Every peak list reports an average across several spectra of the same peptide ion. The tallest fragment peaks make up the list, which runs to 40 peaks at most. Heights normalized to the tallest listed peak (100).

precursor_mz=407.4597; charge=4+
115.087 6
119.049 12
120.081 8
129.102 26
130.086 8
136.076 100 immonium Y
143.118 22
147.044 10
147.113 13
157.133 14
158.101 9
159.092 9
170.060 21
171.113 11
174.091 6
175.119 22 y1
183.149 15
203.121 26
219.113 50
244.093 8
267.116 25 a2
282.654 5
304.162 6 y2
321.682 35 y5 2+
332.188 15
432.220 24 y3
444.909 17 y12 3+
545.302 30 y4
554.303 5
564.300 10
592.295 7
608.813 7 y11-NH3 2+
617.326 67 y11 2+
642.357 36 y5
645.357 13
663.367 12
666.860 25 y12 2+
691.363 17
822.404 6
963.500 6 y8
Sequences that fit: {"YMVGGRPSHPLQER": "99%"}
Order not fixed by the main ion series: Y1-M2, G4-R6, P7-H9

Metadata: The analysed material came from Escherichia coli. Fragmentation used: HCD.